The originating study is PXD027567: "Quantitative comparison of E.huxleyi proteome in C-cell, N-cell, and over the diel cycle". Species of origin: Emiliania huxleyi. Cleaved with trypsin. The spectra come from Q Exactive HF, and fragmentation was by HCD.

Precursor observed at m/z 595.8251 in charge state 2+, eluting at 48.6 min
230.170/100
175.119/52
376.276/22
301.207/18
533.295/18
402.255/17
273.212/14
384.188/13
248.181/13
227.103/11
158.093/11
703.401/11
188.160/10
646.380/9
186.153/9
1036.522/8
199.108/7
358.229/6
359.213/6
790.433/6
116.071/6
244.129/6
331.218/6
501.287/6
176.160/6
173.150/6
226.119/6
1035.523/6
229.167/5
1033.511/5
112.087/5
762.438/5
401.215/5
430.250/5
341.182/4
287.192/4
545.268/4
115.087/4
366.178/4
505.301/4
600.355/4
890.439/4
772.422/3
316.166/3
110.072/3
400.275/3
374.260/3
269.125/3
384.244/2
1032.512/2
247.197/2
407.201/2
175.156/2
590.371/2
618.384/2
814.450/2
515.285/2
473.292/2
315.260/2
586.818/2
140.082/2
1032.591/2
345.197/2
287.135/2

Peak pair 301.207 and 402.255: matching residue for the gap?
Difference 101.048, in line with threonine (T) (residue mass 101.048).

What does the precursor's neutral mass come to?
The neutral mass is 1189.636 Da, from (m/z − 1.00728) × 2.

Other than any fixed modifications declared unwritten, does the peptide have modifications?
Yes. Present: a TMT 6/10/11-plex tag on the N-terminus.

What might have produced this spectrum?
- [+229.1629]-ATMLGSPER [almost certain]

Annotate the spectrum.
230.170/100 intact tag
175.119/52 y1
376.276/22 none
301.207/18 b1
533.295/18 b3
402.255/17 b2
273.212/14 a1
384.188/13 y3-NH3
248.181/13 none
227.103/11 none
158.093/11 y1-NH3
703.401/11 b5
188.160/10 none
646.380/9 b4
186.153/9 none
1036.522/8 none
199.108/7 none
358.229/6 none
359.213/6 none
790.433/6 b6
116.071/6 none
244.129/6 none
331.218/6 none
501.287/6 none
176.160/6 none
173.150/6 none
226.119/6 none
1035.523/6 none
229.167/5 none
1033.511/5 none
112.087/5 R-NH3 immonium
762.438/5 a6
401.215/5 y3
430.250/5 none
341.182/4 none
287.192/4 none
545.268/4 y5
115.087/4 none
366.178/4 none
505.301/4 a3
600.355/4 none
890.439/4 y8
772.422/3 b6-H2O
316.166/3 none
110.072/3 none
400.275/3 none
374.260/3 a2
269.125/3 none
384.244/2 b2-H2O
1032.512/2 none
247.197/2 none
407.201/2 none
175.156/2 none
590.371/2 none
618.384/2 a4
814.450/2 none
515.285/2 b3-H2O
473.292/2 none
315.260/2 none
586.818/2 parent-H2O 2+
140.082/2 none
1032.591/2 none
345.197/2 none
287.135/2 y2-NH3

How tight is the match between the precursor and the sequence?
The theoretical value, m/z 595.8237, yields a relative error of +2.4 ppm.

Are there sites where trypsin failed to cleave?
There are none.

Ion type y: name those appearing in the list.
y1, y3, y5 and y8.